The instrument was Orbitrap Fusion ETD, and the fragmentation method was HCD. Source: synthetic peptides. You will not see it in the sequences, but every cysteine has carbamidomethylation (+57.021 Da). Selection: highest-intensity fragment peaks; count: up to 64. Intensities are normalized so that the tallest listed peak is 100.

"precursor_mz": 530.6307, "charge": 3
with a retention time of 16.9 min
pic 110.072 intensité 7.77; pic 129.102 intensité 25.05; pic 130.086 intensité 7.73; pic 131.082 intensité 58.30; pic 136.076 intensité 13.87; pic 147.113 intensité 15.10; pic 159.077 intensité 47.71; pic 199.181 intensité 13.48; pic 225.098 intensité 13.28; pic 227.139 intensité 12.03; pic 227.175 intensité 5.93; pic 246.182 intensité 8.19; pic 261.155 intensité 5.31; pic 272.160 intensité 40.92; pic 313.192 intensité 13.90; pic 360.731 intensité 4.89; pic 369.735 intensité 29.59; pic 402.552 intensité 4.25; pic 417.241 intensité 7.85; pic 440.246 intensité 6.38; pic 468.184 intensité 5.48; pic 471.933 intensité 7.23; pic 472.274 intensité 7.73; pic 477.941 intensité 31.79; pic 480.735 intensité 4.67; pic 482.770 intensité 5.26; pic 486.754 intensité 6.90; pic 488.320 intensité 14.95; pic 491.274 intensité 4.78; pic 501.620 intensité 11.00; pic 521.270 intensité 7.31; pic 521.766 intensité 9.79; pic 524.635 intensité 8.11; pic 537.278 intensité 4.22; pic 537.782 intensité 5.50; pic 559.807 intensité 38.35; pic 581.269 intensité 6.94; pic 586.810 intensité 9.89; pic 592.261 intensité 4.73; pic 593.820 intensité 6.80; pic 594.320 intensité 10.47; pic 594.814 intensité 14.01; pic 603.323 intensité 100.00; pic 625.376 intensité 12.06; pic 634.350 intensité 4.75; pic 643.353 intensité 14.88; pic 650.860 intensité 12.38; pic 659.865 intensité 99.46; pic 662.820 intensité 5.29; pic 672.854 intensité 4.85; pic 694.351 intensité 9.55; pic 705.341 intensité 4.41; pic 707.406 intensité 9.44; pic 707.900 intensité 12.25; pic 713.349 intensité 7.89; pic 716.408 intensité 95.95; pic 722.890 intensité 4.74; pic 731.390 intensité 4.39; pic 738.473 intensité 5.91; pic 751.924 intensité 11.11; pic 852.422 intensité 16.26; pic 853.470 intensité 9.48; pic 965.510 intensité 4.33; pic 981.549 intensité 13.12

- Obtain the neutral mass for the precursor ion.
  Take the m/z, subtract 1.00728, multiply what remains by 3, and you get 1588.870 Da.

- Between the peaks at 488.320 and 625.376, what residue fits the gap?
  Peak-to-peak difference 137.056; matches histidine (H), residue mass 137.059.

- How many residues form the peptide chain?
  Length: 14 residues.

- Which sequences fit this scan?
  SALLSHQDIHNKVK [near certain]

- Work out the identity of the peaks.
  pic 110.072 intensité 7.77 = immonium H; pic 129.102 intensité 25.05 = y1-H2O+; pic 130.086 intensité 7.73 = y1-NH3+; pic 131.082 intensité 58.30 = a2+; pic 136.076 intensité 13.87 = ?; pic 147.113 intensité 15.10 = y1+; pic 159.077 intensité 47.71 = b2+; pic 199.181 intensité 13.48 = int(LL-CO); pic 225.098 intensité 13.28 = int(SH); pic 227.139 intensité 12.03 = ?; pic 227.175 intensité 5.93 = int(LL); pic 246.182 intensité 8.19 = y2+; pic 261.155 intensité 5.31 = ?; pic 272.160 intensité 40.92 = b3+; pic 313.192 intensité 13.90 = y5++; pic 360.731 intensité 4.89 = ?; pic 369.735 intensité 29.59 = y6++; pic 402.552 intensité 4.25 = ?; pic 417.241 intensité 7.85 = ?; pic 440.246 intensité 6.38 = y11+++; pic 468.184 intensité 5.48 = int(SHQD); pic 471.933 intensité 7.23 = ?; pic 472.274 intensité 7.73 = b5+; pic 477.941 intensité 31.79 = y12+++; pic 480.735 intensité 4.67 = ?; pic 482.770 intensité 5.26 = y8-NH3++; pic 486.754 intensité 6.90 = ?; pic 488.320 intensité 14.95 = y4+; pic 491.274 intensité 4.78 = y8++; pic 501.620 intensité 11.00 = y13+++; pic 521.270 intensité 7.31 = ?; pic 521.766 intensité 9.79 = ?; pic 524.635 intensité 8.11 = ?; pic 537.278 intensité 4.22 = ?; pic 537.782 intensité 5.50 = ?; pic 559.807 intensité 38.35 = y9++; pic 581.269 intensité 6.94 = ?; pic 586.810 intensité 9.89 = ?; pic 592.261 intensité 4.73 = ?; pic 593.820 intensité 6.80 = ?; pic 594.320 intensité 10.47 = y10-H2O++; pic 594.814 intensité 14.01 = y10-NH3++; pic 603.323 intensité 100.00 = y10++; pic 625.376 intensité 12.06 = y5+; pic 634.350 intensité 4.75 = ?; pic 643.353 intensité 14.88 = ?; pic 650.860 intensité 12.38 = y11-H2O++; pic 659.865 intensité 99.46 = y11++; pic 662.820 intensité 5.29 = ?; pic 672.854 intensité 4.85 = b12++; pic 694.351 intensité 9.55 = ?; pic 705.341 intensité 4.41 = ?; pic 707.406 intensité 9.44 = y12-H2O++; pic 707.900 intensité 12.25 = y12-NH3++; pic 713.349 intensité 7.89 = ?; pic 716.408 intensité 95.95 = y12++; pic 722.890 intensité 4.74 = ?; pic 731.390 intensité 4.39 = ?; pic 738.473 intensité 5.91 = ?; pic 751.924 intensité 11.11 = y13++; pic 852.422 intensité 16.26 = b8+; pic 853.470 intensité 9.48 = ?; pic 965.510 intensité 4.33 = b9+; pic 981.549 intensité 13.12 = y8+